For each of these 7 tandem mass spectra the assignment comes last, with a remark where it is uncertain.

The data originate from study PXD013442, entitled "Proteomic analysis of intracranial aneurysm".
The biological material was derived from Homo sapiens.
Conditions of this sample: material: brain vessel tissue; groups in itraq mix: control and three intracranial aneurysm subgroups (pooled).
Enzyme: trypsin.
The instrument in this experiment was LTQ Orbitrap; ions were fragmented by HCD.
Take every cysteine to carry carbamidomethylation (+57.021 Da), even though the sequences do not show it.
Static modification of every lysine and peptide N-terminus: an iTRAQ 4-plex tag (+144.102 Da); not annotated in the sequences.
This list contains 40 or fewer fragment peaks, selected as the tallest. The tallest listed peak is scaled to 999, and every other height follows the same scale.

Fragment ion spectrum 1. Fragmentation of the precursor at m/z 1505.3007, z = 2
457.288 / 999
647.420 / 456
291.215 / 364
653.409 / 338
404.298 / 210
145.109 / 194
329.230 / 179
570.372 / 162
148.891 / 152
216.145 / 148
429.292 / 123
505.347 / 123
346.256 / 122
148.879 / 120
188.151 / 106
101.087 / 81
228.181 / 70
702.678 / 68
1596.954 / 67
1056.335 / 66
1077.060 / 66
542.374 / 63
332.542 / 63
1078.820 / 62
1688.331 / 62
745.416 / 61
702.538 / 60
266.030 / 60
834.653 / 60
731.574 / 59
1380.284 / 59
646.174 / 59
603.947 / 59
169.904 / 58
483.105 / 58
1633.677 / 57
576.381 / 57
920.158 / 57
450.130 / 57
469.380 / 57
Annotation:
291.215: y1
505.347: y3
576.381: y4
216.145: b1
329.230: b2
457.288: b3
188.151: a1
429.292: a3
145.109: cleaved tag
Peptide candidates:
#1 ALQEAHQQALGDLQAEEDRVSALTK	0.60
#2 another sequence or form	0.40

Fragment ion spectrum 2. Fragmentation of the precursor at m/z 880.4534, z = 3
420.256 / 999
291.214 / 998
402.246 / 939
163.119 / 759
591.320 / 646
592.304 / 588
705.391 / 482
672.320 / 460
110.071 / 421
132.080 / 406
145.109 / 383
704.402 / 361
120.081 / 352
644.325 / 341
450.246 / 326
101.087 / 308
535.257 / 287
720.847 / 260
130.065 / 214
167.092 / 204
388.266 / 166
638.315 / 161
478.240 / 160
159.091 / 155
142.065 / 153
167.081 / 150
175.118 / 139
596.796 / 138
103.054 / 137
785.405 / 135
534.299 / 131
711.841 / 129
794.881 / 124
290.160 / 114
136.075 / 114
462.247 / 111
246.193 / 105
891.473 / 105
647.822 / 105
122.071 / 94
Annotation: no assignments
Peptide candidates: no reliable match

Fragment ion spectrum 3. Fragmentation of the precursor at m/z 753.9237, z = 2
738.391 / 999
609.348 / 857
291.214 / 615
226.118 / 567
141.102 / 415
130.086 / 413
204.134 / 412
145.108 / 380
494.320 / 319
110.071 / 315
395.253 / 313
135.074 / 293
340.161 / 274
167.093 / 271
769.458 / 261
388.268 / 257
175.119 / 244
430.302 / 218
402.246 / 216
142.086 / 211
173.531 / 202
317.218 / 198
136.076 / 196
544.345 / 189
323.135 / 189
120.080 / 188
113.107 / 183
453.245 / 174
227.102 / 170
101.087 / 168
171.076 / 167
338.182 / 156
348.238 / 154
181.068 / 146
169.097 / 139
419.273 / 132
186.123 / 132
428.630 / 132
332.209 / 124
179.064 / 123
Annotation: no assignments
Peptide candidates: not identified

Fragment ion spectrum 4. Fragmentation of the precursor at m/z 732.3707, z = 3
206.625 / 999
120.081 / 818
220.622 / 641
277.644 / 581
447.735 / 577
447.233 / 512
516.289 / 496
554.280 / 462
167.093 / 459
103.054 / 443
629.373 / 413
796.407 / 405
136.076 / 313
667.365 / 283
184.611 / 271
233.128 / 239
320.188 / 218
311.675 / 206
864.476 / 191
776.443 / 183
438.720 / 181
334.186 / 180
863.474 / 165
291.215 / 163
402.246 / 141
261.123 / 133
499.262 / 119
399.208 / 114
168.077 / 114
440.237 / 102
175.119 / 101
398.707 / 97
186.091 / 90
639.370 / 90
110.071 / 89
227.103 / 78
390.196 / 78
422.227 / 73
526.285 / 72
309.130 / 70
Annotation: no assignments
Peptide candidates: unassigned

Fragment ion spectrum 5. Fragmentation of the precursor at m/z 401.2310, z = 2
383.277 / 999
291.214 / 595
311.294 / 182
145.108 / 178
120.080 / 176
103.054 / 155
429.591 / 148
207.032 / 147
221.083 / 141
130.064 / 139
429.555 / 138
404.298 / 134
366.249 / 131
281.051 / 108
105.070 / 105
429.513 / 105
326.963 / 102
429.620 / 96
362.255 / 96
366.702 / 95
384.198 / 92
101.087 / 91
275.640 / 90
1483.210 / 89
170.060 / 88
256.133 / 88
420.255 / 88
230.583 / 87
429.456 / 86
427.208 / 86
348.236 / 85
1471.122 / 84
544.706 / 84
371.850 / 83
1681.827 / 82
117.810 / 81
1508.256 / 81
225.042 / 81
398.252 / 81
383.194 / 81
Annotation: no assignments
Peptide candidates: no reliable match

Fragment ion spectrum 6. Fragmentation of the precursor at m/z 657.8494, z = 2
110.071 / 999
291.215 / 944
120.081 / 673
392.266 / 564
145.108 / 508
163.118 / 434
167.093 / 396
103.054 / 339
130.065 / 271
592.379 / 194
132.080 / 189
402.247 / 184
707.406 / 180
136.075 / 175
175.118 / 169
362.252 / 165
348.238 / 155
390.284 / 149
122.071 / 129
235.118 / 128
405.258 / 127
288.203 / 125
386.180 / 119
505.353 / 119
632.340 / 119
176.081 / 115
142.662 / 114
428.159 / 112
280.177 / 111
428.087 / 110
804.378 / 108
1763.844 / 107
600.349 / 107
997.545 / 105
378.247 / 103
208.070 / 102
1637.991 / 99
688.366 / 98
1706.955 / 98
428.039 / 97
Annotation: no assignments
Peptide candidates: unknown

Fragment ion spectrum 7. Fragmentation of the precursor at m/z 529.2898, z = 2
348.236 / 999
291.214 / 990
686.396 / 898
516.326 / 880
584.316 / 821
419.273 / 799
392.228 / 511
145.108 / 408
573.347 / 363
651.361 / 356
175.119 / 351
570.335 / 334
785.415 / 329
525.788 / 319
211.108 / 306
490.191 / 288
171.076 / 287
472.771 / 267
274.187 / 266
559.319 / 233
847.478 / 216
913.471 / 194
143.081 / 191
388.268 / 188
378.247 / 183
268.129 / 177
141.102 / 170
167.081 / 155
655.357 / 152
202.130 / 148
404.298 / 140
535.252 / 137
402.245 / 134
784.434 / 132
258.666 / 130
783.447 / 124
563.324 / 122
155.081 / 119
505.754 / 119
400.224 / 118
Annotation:
175.119: y1
559.319: y5
785.415: y7
202.130: b1
655.357: b6
145.108: cleaved tag
Peptide candidates:
#1 GAPEGVIDR	0.85
#2 another sequence or form	0.15
Molecular formula: C42[13C]3H76N13[15N]O15
Calculated mass: 1056.5686 Da